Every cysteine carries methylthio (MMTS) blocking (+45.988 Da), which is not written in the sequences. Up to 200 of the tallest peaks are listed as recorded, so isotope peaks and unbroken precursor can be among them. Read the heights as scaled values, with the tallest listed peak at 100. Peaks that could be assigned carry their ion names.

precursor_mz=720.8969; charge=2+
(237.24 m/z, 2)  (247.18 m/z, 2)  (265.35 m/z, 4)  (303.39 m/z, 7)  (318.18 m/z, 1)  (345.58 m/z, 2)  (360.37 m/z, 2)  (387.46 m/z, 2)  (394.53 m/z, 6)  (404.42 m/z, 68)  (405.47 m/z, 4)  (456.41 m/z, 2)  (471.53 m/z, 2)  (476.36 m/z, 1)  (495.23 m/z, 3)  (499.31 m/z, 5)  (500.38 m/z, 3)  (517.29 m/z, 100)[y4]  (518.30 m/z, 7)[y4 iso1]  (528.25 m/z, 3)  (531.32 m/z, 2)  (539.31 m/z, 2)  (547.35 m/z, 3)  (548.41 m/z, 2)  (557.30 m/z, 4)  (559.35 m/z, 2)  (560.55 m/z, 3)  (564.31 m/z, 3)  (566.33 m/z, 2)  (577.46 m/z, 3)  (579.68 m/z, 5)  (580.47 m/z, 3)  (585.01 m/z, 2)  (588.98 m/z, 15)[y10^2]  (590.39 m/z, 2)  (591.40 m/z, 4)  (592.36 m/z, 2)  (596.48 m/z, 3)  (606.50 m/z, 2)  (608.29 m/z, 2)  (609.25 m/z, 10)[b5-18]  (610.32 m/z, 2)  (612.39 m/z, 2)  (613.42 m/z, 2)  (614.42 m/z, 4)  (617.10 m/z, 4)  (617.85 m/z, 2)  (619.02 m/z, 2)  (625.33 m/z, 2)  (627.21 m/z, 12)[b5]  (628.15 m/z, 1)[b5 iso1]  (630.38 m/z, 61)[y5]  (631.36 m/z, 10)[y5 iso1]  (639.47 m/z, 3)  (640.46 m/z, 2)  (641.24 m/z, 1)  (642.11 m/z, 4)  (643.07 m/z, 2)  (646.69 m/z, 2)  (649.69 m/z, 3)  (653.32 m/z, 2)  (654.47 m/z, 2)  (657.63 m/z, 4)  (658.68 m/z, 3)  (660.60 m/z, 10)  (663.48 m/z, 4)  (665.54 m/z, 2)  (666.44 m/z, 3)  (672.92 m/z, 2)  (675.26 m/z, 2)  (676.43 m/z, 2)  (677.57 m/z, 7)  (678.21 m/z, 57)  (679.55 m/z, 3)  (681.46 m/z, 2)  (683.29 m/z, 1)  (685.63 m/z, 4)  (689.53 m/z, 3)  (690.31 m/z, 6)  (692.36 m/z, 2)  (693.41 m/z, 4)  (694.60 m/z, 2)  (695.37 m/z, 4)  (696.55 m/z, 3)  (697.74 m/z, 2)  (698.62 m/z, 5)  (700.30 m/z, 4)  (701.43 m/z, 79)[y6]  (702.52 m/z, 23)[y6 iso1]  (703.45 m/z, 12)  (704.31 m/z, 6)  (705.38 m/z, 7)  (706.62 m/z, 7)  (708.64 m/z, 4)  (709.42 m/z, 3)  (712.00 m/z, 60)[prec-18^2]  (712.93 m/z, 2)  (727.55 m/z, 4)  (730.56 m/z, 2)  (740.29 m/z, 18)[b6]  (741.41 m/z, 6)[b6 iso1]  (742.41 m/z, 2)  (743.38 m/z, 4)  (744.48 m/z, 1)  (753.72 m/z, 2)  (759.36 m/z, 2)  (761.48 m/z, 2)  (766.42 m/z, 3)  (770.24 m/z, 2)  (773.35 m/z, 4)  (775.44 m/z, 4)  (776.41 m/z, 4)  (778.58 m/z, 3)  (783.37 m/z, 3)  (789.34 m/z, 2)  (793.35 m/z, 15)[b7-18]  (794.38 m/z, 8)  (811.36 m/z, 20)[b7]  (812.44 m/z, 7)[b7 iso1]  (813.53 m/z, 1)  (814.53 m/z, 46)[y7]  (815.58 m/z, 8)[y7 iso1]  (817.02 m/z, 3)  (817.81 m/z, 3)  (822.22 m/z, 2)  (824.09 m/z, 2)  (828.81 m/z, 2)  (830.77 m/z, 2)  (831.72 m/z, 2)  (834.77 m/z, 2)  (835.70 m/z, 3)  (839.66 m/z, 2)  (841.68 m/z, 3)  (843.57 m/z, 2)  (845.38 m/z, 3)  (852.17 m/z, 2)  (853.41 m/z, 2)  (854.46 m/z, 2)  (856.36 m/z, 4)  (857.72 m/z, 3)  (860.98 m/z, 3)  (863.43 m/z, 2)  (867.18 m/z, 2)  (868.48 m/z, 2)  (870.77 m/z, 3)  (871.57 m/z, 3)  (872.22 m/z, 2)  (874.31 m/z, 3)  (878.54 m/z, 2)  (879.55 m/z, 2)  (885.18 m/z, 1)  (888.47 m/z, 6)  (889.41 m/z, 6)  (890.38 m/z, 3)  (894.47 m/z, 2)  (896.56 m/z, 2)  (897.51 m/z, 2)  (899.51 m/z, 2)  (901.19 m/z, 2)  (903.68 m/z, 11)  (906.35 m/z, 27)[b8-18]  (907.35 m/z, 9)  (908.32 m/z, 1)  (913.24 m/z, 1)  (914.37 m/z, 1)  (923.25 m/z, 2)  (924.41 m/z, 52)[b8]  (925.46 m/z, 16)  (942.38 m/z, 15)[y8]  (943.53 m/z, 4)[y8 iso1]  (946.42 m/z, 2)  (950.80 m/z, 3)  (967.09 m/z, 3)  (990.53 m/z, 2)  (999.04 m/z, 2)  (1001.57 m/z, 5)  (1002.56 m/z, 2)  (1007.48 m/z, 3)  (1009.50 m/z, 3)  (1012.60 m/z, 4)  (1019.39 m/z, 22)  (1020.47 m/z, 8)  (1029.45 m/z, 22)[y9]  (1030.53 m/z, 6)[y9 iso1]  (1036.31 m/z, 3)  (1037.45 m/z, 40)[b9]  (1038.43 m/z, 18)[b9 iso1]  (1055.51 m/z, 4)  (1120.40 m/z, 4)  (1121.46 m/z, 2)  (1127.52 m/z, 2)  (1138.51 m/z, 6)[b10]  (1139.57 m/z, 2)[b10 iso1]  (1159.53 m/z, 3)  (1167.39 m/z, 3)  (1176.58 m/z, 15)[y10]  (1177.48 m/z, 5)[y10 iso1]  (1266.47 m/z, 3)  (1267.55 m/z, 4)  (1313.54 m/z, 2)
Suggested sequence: YTFSQLAIITQR
Match confidence: high, 99%
PTMs: none | Chemical formula: C66H105N17O19 | Calculated mass: 1439.7773 Da | Matched intensity: 52% | Backbone bonds with an ion: 9 of 11 | Measured neutral mass: 1439.779 Da | Residues the ladder does not order: Y1-T2, Q11-R12

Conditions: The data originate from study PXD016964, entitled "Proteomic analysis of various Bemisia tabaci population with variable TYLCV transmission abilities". Sampled organism(s): Bemisia tabaci. Whole-body proteomes of nine laboratory-reared whitefly populations from two cryptic species (MEAM1 and MED) differing in their ability to transmit Tomato yellow leaf curl virus were compared. The aim was to find insect and bacterial symbiont proteins associated with efficient virus transmission, with three biological and three technical replicates per population. Digestion enzyme: trypsin. Mass spectrometer: LTQ Orbitrap Velos. Fragments were measured at unit resolution, so match them within 0.5 m/z.